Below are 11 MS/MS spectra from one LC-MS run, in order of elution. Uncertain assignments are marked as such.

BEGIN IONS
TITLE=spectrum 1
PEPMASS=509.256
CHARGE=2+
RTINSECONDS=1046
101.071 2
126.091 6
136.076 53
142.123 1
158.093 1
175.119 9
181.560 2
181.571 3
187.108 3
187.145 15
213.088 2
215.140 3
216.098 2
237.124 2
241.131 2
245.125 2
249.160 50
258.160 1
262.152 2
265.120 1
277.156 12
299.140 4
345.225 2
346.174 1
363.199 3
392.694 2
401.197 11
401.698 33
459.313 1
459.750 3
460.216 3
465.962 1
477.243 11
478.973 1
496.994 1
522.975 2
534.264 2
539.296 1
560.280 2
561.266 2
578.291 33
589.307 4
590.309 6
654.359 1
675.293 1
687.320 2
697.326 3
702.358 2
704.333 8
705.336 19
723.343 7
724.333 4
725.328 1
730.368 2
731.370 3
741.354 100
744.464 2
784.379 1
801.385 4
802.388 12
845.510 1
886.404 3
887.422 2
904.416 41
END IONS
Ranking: {"IYYTNTSR": "firm"}
Calculated monoisotopic mass: 1016.4927 Da
Bonds covered: 7 of 7
Order taken from the database: none
Annotated peaks: 136.08 (immonium Y); 158.09 (y1-NH3); 175.12 (y1); 216.10 (int TN); 237.12 (int YT-CO); 245.13 (y2-NH3); 249.16 (a2); 262.15 (y2); 265.12 (int YT); 277.16 (b2); 346.17 (y3-NH3); 363.20 (y3); 460.22 (y4-NH3); 477.24 (y4); 560.28 (y5-H2O); 561.27 (y5-NH3); 578.29 (y5); 723.34 (y6-H2O); 724.33 (y6-NH3); 741.35 (y6); 886.40 (y7-H2O); 904.42 (y7)

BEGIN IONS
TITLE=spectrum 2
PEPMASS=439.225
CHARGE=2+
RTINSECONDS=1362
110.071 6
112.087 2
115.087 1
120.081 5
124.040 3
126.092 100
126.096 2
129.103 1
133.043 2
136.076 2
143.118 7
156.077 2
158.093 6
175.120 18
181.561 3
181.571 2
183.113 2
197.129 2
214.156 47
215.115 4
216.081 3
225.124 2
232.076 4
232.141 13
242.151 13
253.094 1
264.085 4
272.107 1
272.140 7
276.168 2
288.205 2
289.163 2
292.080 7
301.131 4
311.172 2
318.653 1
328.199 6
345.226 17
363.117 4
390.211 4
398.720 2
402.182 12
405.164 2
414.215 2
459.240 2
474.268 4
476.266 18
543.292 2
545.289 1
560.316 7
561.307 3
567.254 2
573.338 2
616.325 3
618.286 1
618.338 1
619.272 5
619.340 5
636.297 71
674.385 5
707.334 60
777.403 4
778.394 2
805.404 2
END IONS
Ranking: {"K[Acetyl]AC[Carbamidomethyl]MLGR": "firm"}
Calculated monoisotopic mass: 876.4310 Da
Bonds covered: 6 of 6
Order taken from the database: none
Annotated peaks: 112.09 (immonium R-NH3); 126.09 (immonium K(ac)-NH3); 133.04 (immonium C(cam)); 143.12 (a1); 158.09 (y1-NH3); 175.12 (y1); 214.16 (a2); 215.12 (y2-NH3); 225.12 (b2-NH3); 232.08 (int AC[Carbamidomethyl]); 232.14 (y2); 242.15 (b2); 264.09 (int C[Carbamidomethyl]M-CO); 292.08 (int C[Carbamidomethyl]M); 318.65 (y5++); 328.20 (y3-NH3); 345.23 (y3); 363.12 (int AC[Carbamidomethyl]M); 402.18 (b3); 405.16 (int C[Carbamidomethyl]ML); 459.24 (y4-NH3); 476.27 (y4); 619.27 (y5-NH3); 636.30 (y5); 707.33 (y6)

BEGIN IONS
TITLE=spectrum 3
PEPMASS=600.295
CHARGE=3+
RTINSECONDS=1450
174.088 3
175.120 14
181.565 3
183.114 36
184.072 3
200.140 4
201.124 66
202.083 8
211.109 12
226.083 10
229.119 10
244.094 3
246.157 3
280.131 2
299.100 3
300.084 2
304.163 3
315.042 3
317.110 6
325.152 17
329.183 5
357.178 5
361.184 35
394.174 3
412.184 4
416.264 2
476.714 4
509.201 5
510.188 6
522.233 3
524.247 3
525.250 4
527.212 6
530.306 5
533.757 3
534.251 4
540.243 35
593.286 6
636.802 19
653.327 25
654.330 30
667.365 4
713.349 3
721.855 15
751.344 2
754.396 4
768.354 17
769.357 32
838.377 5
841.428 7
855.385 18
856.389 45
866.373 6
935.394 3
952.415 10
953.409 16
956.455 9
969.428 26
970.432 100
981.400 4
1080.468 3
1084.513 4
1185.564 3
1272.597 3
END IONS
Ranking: {"[Acetyl]-SNIK[Acetyl]STQDSSHNAVAR": "firm"}
Calculated monoisotopic mass: 1797.8606 Da
Bonds covered: 13 of 15
Order taken from the database: S1-N2, A13-V14
Annotated peaks: 175.12 (y1); 226.08 (b2-H2O); 244.09 (b2); 246.16 (y2); 329.18 (a3); 357.18 (b3); 416.26 (y4); 530.31 (y5); 533.76 (y10-H2O++); 534.25 (y10-NH3++); 593.29 (y11++); 636.80 (y12++); 667.37 (y6); 721.86 (y13++); 754.40 (y7); 768.35 (b14-H2O++); 841.43 (y8); 956.46 (y9); 1084.51 (y10); 1185.56 (y11); 1272.60 (y12)

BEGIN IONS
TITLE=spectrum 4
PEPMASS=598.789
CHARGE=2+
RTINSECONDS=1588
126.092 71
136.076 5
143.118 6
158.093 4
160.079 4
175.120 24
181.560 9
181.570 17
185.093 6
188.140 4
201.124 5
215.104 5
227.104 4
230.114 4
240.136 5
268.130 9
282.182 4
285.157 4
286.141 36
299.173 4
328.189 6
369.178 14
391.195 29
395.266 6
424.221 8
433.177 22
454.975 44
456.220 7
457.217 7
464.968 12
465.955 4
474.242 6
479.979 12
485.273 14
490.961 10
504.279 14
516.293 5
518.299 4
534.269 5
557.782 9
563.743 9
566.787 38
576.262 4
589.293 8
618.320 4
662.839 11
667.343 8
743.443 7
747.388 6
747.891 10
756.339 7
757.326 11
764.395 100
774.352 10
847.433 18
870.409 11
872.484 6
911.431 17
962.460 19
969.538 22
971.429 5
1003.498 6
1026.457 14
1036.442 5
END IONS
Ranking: {"K[Acetyl]DM[Oxidation]PYISER": "firm"}
Calculated monoisotopic mass: 1195.5543 Da
Bonds covered: 7 of 8
Order taken from the database: S7-E8
Annotated peaks: 126.09 (immonium K(ac)-NH3); 136.08 (immonium Y); 143.12 (a1); 158.09 (y1-NH3); 175.12 (y1); 268.13 (b2-H2O); 286.14 (b2); 369.18 (b3-CH4SO); 391.20 (y3); 424.22 (y7-CH4SO++); 433.18 (b3); 456.22 (y7++); 504.28 (y4); 566.79 (parent-CH4SO++); 667.34 (y5); 764.40 (y6); 847.43 (y7-CH4SO); 911.43 (y7); 962.46 (y8-CH4SO); 1026.46 (y8)

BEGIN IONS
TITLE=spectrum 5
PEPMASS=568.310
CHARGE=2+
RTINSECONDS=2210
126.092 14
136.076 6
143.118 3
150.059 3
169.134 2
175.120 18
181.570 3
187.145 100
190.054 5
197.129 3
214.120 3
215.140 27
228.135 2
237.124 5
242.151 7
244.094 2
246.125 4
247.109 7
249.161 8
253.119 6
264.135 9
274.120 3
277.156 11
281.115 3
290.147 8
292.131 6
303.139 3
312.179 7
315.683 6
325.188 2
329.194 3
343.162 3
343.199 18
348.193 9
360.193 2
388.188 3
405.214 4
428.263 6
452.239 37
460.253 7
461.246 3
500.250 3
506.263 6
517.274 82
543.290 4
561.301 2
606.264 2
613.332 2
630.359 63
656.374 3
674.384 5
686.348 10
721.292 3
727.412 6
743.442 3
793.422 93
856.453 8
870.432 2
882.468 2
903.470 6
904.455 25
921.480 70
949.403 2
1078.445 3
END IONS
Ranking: {"TLQYLGK[Acetyl]DR": "firm"}
Calculated monoisotopic mass: 1134.6033 Da
Bonds covered: 7 of 8
Order taken from the database: T1-L2
Annotated peaks: 126.09 (immonium K(ac)-NH3); 136.08 (immonium Y); 143.12 (immonium K(ac)); 175.12 (y1); 187.15 (a2); 197.13 (b2-H2O); 215.14 (b2); 228.14 (int GK[Acetyl]); 242.15 (int LQ); 249.16 (int YL-CO); 264.14 (int QY-CO); 277.16 (int YL); 290.15 (y2); 292.13 (int QY); 315.68 (y5++); 325.19 (b3-H2O); 343.16 (int GK[Acetyl]D); 343.20 (b3); 405.21 (int LQY); 452.24 (y7-H2O++); 460.25 (y3); 461.25 (y7++); 500.25 (y4-NH3); 506.26 (b4); 517.27 (y4); 613.33 (y5-NH3); 630.36 (y5); 793.42 (y6); 903.47 (y7-H2O); 904.46 (y7-NH3); 921.48 (y7)

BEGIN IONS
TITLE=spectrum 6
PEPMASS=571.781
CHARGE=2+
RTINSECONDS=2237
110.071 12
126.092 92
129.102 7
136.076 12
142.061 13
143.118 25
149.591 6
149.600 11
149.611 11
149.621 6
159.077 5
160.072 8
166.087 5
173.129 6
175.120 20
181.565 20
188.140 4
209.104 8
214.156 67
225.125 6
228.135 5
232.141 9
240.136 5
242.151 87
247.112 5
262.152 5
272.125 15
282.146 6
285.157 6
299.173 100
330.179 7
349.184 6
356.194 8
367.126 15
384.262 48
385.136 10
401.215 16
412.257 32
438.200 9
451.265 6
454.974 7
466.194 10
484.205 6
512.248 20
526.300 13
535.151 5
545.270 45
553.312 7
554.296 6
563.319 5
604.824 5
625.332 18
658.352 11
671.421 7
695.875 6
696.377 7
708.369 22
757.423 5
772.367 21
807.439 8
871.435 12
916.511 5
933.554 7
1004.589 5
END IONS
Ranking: {"GDVVM[Oxidation]IYSSR": "good"}
Calculated monoisotopic mass: 1141.5438 Da
Bonds covered: 7 of 9
Order taken from the database: G1-V3
Annotated peaks: 136.08 (immonium Y); 175.12 (y1); 262.15 (y2); 272.13 (b3); 349.18 (y3); 512.25 (y4); 625.33 (y5); 708.37 (y6-CH4SO); 772.37 (y6); 807.44 (y7-CH4SO); 871.44 (y7)

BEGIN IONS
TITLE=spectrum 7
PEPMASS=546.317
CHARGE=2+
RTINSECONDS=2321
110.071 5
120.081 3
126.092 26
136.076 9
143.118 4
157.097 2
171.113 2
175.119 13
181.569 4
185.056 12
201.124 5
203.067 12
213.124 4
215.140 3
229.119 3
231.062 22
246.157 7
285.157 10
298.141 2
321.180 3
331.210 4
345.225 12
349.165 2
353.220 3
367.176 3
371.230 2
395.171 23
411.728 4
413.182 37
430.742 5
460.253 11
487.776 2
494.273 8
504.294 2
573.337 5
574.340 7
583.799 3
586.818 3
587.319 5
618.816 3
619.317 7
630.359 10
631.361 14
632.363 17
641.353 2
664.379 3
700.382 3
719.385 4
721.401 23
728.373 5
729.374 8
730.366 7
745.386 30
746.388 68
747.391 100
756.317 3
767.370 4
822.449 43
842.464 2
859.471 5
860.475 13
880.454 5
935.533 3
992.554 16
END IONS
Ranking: {"VGITGK[Acetyl]YGVR": "firm"}
Calculated monoisotopic mass: 1090.6135 Da
Bonds covered: 8 of 9
Order taken from the database: G8-V9
Annotated peaks: 126.09 (immonium K(ac)-NH3); 136.08 (immonium Y); 143.12 (immonium K(ac)); 157.10 (b2); 175.12 (y1); 331.21 (y3); 353.22 (b4-H2O); 371.23 (b4); 411.73 (y7++); 487.78 (y9-H2O++); 494.27 (y4); 664.38 (y5); 721.40 (y6); 822.45 (y7); 935.53 (y8); 992.55 (y9)

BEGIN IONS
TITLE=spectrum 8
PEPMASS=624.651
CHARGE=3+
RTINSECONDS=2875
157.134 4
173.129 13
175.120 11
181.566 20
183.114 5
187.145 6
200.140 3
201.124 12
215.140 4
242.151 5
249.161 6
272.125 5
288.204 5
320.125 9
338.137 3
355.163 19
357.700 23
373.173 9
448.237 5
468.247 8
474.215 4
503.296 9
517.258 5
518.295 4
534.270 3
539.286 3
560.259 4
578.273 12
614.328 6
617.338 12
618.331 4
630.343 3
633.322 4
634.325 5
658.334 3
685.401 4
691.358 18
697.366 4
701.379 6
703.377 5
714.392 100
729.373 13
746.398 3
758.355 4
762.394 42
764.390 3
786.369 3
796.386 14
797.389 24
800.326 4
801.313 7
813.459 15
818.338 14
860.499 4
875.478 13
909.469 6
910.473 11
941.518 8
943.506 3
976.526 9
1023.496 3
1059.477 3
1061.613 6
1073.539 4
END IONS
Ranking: {"LDMTNDGAIQVPNSK[Acetyl]AR": "good"}
Calculated monoisotopic mass: 1870.9207 Da
Bonds covered: 7 of 16
Order taken from the database: L1-A8, S14-A16
Annotated peaks: 175.12 (y1); 201.12 (a2); 242.15 (int GAI); 357.70 (y6++); 503.30 (y4); 617.34 (y5); 697.37 (y6-NH3); 714.39 (y6); 800.33 (b8-H2O); 801.31 (b8-NH3); 813.46 (y7); 818.34 (b8); 941.52 (y8); 1059.48 (b10)

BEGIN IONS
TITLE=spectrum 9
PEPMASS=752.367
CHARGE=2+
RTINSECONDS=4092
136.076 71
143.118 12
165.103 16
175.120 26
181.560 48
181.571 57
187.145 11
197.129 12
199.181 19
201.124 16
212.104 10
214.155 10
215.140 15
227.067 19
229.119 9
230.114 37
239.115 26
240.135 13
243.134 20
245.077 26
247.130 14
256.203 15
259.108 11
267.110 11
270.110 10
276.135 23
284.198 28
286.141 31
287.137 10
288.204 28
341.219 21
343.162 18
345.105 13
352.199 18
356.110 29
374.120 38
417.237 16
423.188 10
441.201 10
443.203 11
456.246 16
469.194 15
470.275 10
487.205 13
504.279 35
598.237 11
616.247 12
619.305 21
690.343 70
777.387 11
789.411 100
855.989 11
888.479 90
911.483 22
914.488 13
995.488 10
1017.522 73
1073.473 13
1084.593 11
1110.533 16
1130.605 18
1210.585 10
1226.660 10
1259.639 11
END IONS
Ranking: {"EDELEVVADSIER": "firm"}
Calculated monoisotopic mass: 1502.7100 Da
Bonds covered: 9 of 12
Order taken from the database: E1-D2, S10-E12
Annotated peaks: 175.12 (y1); 201.12 (int SI); 215.14 (int EL-CO); 227.07 (b2-H2O); 229.12 (int EV); 243.13 (int EL); 245.08 (b2); 286.14 (int VAD); 287.14 (y2-NH3); 356.11 (b3-H2O); 374.12 (b3); 469.19 (b4-H2O); 487.21 (b4); 504.28 (y4); 598.24 (b5-H2O); 616.25 (b5); 619.31 (y5); 690.34 (y6); 789.41 (y7); 888.48 (y8); 1017.52 (y9); 1130.61 (y10); 1259.64 (y11)

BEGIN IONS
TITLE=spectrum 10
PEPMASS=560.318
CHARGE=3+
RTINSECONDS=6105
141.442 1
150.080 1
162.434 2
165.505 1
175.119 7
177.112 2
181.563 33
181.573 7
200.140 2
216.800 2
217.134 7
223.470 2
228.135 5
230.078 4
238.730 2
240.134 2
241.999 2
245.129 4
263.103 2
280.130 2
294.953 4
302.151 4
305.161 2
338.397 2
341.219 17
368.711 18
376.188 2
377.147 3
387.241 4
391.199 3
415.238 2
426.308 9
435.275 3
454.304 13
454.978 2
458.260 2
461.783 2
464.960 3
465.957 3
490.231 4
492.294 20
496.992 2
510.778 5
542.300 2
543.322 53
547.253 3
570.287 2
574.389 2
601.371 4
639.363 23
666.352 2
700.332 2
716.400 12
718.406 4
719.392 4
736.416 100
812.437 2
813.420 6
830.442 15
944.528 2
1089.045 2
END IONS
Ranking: {"K[Acetyl]GLIFDNIPFGIFR": "good", "[Acetyl]-KGLIFDNIPFGIFR": "speculative"}
Calculated monoisotopic mass: 1677.9243 Da
Bonds covered: 11 of 13
Order taken from the database: K1-G2, I12-F13
Annotated peaks for the leading candidate: 175.12 (y1); 200.14 (a2); 217.13 (int PF-CO); 228.14 (b2); 230.08 (int DN); 245.13 (int PF); 263.10 (int FD); 302.15 (int PFG); 305.16 (y2-NH3); 341.22 (b3); 368.71 (y6++); 376.19 (int IFD); 377.15 (int FDN); 426.31 (a4); 435.28 (y3); 454.30 (b4); 490.23 (int IFDN); 492.29 (y4); 601.37 (b5); 639.36 (y5); 716.40 (b6); 719.39 (y6-NH3); 736.42 (y6); 812.44 (b7-H2O); 813.42 (b7-NH3); 830.44 (b7)

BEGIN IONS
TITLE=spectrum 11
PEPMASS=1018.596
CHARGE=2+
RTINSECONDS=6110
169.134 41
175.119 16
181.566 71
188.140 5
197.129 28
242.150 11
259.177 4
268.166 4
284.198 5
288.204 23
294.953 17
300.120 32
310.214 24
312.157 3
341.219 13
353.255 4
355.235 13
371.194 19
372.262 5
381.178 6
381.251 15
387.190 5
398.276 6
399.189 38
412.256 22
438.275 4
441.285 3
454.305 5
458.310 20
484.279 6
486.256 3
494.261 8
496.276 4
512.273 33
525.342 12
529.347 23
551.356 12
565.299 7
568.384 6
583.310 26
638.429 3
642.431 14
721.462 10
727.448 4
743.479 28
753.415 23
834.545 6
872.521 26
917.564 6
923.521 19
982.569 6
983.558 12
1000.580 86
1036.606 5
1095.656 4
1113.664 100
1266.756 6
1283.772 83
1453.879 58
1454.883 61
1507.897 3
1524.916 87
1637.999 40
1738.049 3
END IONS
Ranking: {"AVIVAPTRDLALQIEAEVK": "fair"}
Annotated peaks: 284.20 (b3); 454.31 (b5); 551.36 (b6); 923.52 (b9); 982.57 (y9-H2O); 983.56 (y9-NH3); 1000.58 (y9); 1036.61 (b10); 1095.66 (y10-H2O); 1113.66 (y10)

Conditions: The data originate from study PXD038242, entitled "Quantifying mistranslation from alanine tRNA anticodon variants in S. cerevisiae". The sample under study is from Saccharomyces cerevisiae. The study measures how much alanine is wrongly incorporated into yeast proteins when cells express one of 57 alanine tRNAs with altered anticodons. Each strain carries a single-copy plasmid with one tRNA variant under doxycycline induction, and the proteome is analysed by LC-MS/MS to detect substitutions of the codon-specified amino acid by alanine. Recorded for this sample: material: cells; medium: medium lacking leucine and uracil. The digesting enzyme was trypsin. These are HCD spectra acquired on Orbitrap Eclipse.